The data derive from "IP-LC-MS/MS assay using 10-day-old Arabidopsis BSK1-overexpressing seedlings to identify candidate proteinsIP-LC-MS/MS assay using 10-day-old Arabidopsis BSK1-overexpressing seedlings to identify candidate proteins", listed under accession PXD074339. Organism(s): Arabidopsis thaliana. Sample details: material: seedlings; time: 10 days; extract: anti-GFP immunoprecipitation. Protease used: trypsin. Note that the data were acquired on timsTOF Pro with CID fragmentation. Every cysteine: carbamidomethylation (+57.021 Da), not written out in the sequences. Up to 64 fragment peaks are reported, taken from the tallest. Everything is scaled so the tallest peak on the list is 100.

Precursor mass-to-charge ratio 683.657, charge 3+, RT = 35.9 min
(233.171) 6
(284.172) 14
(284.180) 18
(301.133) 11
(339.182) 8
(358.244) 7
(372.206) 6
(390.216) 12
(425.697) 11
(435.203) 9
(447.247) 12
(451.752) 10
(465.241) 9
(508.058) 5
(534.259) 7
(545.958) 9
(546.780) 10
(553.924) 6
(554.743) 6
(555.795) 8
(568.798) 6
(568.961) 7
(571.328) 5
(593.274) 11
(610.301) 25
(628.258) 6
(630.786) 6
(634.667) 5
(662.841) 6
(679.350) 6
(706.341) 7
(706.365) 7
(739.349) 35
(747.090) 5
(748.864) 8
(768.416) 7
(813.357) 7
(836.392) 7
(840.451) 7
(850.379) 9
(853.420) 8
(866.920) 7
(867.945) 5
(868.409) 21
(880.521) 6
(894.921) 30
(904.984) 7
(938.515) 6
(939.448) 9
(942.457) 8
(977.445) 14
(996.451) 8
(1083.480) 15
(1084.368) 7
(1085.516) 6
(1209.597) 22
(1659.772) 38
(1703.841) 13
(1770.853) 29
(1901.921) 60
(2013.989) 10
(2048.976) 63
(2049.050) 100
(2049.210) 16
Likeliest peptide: FLEYKGDLSGAEEYYHK (99%)
Elemental formula: C95H133N21O30 | Stretches of unproven order: K5-D7, A11-E12, H16-K17
Labelled peaks:
233.171 → a2+
284.172 → y2+
425.697 → y6-H2O++
447.247 → y3+
546.780 → b10-H2O++
593.274 → y4-NH3+
610.301 → y4+
739.349 → y5+
748.864 → y13++
836.392 → b7-NH3+
850.379 → y6-H2O+
853.420 → b7+
894.921 → y15++
939.448 → y7+
942.457 → y16-H2O++
996.451 → y8+
1083.480 → y9+
1659.772 → y14+
1901.921 → y16+
2048.976 → precursor+